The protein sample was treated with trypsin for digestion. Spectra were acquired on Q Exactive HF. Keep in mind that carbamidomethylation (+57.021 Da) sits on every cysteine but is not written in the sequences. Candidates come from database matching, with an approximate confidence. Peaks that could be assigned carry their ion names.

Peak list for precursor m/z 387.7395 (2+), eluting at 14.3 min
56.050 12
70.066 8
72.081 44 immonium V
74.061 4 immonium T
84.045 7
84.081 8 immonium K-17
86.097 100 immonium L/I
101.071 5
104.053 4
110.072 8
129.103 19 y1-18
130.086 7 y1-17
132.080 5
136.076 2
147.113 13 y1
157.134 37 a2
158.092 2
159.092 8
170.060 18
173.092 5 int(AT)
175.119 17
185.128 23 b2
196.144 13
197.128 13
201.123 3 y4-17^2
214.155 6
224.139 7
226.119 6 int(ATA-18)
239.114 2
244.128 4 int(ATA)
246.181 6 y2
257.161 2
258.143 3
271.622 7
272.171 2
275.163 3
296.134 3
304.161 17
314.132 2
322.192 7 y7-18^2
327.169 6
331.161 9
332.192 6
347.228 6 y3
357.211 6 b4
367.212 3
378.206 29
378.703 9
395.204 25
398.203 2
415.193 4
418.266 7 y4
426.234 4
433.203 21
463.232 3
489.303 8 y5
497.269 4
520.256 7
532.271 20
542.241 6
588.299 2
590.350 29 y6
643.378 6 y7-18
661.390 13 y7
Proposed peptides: {"LATAATVK": "very strong, 99%"}
Chemical formula: C34H63N9O11 | Monoisotopic mass: 773.4647 Da | Backbone bonds with an ion: 7 of 7 | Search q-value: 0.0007 | Stretches of unproven order: none